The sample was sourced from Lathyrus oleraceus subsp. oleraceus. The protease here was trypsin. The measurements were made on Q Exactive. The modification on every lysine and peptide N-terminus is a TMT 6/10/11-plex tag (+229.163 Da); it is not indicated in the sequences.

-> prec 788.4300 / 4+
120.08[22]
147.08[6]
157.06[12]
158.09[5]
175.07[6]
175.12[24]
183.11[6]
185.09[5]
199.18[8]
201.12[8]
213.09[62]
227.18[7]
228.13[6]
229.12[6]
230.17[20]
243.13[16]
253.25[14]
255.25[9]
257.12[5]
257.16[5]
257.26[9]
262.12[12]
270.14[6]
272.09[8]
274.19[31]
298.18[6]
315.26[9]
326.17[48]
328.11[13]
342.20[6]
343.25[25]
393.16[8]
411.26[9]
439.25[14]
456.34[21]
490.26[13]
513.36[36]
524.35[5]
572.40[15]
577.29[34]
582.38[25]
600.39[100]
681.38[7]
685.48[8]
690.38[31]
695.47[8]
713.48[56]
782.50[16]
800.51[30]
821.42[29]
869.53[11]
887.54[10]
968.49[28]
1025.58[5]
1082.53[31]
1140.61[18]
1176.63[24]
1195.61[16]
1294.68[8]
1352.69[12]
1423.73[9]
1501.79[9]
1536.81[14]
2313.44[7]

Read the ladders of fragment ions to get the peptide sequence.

The 4+ precursor at m/z 788.4300 corresponds to a neutral mass of 3149.691 Da.

y series, read from the C-terminus, starting from water plus a proton (19.018):
y1 175.12: +156.10 = R
y2 274.19: +99.07 = V
y4 490.26: +216.07 = a gap consistent with D + T, or E + S
y5 577.29: +87.03 = S
y6 690.38: +113.09 = L/I
y7 821.42: +131.04 = M
y8 968.49: +147.07 = F
y9 1082.53: +114.04 = N
y10 1195.61: +113.08 = L/I
y11 1294.68: +99.07 = V
y12 1423.73: +129.05 = E
y13 1536.81: +113.08 = L/I
Delta (MH+ - last y): 1613.89 = an unassigned stretch

b-ion series, N-terminus onward, starting at 1.007 (a proton):
b1 343.25: +342.24 = L/I with the terminal +229.16
b2 456.34: +113.09 = L/I
b3 513.36: +57.02 = G
b4 600.39: +87.03 = S
b5 713.48: +113.09 = L/I
b6 800.51: +87.03 = S
b7 887.54: +87.03 = S
b ion 1176.63: +289.09 = a gap consistent with C + W
b ion 1501.79: +325.16 = an unassigned stretch

b 1501.79 plus y 1536.81 differs from the neutral mass plus two protons by 113.11 = L/I

Together the steps give LLGSLSS[gap 289.09][gap 325.16]LLEVLNFMLS[gap 216.07]VR, with each open stretch written as its mass. Any L could be I.

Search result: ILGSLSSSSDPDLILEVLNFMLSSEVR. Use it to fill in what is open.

289.09 = SSD (calculated 289.091)
325.16 = PDL (calculated 325.164)
216.07 = SE (calculated 216.075)
Peptide mass: 3149.673 Da (calculated).

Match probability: 99%
Fragment assignments: 175.12 y1 +R | 274.19 y2 +V | 490.26 y4 +SE | 577.29 y5 +S | 690.38 y6 +L | 821.42 y7 +M | 968.49 y8 +F | 1082.53 y9 +N | 1195.61 y10 +L | 1294.68 y11 +V | 1423.73 y12 +E | 1536.81 y13 +L | 343.25 b1 +I | 456.34 b2 +L | 513.36 b3 +G | 600.39 b4 +S | 713.48 b5 +L | 800.51 b6 +S | 887.54 b7 +S | 1176.63 b10 +SSD | 1501.79 b13 +PDL | 158.09 y1-NH3 | 257.16 y2-NH3 | 582.38 b4-H2O | 695.47 b5-H2O | 782.50 b6-H2O | 869.53 b7-H2O | 315.26 a1 | 572.40 a4 | 685.48 a5 | 147.08 int. SS-CO | 157.06 int. SS-H2O | 175.07 int. SS | 183.11 int. SL-H2O | 185.09 int. DP-CO | 199.18 int. LI-CO | 201.12 int. SL | 213.09 int. DP | 227.18 int. LI | 228.13 int. LN | 229.12 int. DL | 243.13 int. LE | 262.12 int. NF | 326.17 int. PDL | 328.11 int. DPD | 342.20 int. DLI | 393.16 int. NFM | 439.25 int. PDLI | 681.38 int. PDLILE | 120.08 immonium F | 230.17 whole tag